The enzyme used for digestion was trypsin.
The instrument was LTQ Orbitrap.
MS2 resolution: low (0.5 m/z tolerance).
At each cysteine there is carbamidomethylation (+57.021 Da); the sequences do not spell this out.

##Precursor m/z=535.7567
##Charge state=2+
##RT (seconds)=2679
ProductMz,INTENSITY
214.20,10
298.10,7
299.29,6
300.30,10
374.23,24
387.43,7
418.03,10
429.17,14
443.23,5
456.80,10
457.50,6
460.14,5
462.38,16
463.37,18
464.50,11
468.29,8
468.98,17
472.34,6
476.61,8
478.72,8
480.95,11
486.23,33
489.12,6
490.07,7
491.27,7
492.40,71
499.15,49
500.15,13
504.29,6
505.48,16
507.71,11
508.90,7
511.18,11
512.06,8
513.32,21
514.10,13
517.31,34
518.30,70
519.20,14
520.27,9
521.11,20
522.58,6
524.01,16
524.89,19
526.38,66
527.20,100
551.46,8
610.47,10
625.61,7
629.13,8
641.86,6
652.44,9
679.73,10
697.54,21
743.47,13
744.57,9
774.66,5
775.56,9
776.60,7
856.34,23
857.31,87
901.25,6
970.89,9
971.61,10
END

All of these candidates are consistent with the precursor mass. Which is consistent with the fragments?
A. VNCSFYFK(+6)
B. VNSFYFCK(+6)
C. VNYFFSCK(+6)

Answer: A, VNCSFYFK(+6). Matched b and y ion counts: 10 for A, 6 for B and 6 for C.

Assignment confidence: very high
Fragment annotation:
y2: 300.30
y3: 463.37
y4: 610.47
y5: 697.54
y6: 857.31
y7: 971.61
y7++: 486.23
b2: 214.20
b3: 374.23
b4-H2O: 443.23
parent-H2O++: 527.20